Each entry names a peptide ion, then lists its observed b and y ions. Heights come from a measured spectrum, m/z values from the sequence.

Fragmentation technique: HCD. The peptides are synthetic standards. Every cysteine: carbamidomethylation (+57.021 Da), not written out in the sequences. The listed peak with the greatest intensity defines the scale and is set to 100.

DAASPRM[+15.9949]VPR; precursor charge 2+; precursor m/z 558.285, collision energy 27
175.119[3] <y(1)>
187.071[5] <b(2)>
258.108[4] <b(3)>
272.172[2] <y(2)>
345.140[4] <b(4)>
371.240[2] <y(3)>
386.218[4] <y(6)^2>
429.734[1] <y(7)^2>
465.253[3] <y(8)^2>
500.771[100] <y(9)^2>
518.276[2] <y(4)>
844.398[7] <b(8)>

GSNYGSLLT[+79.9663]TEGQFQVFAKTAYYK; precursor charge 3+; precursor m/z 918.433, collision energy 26
259.104[20] <b(3)>
310.176[7] <y(2)>
422.167[21] <b(4)>
479.188[7] <b(5)>
566.221[7] <b(6)>
645.324[6] <y(5)>
679.305[10] <b(7)>
683.364[9] <y(11)^2>
775.904[22] <y(13)^2>
792.389[6] <b(8)>
840.425[21] <y(14)^2>
844.456[7] <y(7)>
890.949[25] <y(15)^2>
981.456[31] <y(16)^2>
991.525[19] <y(8)>
1037.998[48] <y(17)^2>
1090.593[7] <y(9)>
1094.540[26] <y(18)^2>
1138.056[36] <y(19)^2>
1166.567[100] <y(20)^2>
1248.098[22] <y(21)^2>

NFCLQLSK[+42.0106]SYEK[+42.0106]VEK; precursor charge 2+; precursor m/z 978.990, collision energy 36
147.113[14] <y(1)>
262.119[39] <b(2)>
276.155[22] <y(2)>
375.224[23] <y(3)>
422.149[100] <b(3)>
535.233[6] <b(4)>
545.329[49] <y(4)>
663.292[3] <b(5)>
674.372[27] <y(5)>
776.376[3] <b(6)>
837.435[20] <y(6)>
924.467[35] <y(7)>
1094.573[12] <y(8)>
1181.605[26] <y(9)>
1294.689[16] <y(10)>
1422.747[3] <y(11)>

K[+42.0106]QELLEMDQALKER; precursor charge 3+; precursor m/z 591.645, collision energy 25
175.119[3] <y(1)>
299.171[21] <b(2)>
304.162[1] <y(2)>
308.692[1] <y(5)^2>
372.722[6] <y(6)^2>
428.214[8] <b(3)>
430.235[1] <y(7)^2>
432.257[2] <y(3)>
495.755[9] <y(8)^2>
541.298[6] <b(4)>
545.341[5] <y(4)>
560.277[10] <y(9)^2>
616.378[6] <y(5)>
616.819[21] <y(10)^2>
654.382[3] <b(5)>
673.361[27] <y(11)^2>
737.882[100] <y(12)^2>
744.436[2] <y(6)>
783.425[7] <b(6)>
799.908[1] <b(13)^2>
801.911[21] <y(13)^2>
859.463[4] <y(7)>
990.504[3] <y(8)>
1029.492[3] <b(8)>
1119.546[3] <y(9)>

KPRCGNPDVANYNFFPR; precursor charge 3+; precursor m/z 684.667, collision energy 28
272.172[14] <y(2)>
357.179[14] <b(6)^2>
405.706[11] <b(7)^2>
419.240[11] <y(3)>
463.219[100] <b(8)^2>
512.753[75] <b(9)^2>
548.272[32] <b(10)^2>
566.309[14] <y(4)>
605.293[30] <b(11)^2>
680.352[41] <y(5)>
686.825[14] <b(12)^2>
713.351[27] <b(6)>
817.381[9] <b(14)^2>
843.415[30] <y(6)>
925.431[9] <b(8)>
957.458[43] <y(7)>
962.450[20] <y(16)^2>
1024.499[9] <b(9)>
1028.495[41] <y(8)>
1127.563[16] <y(9)>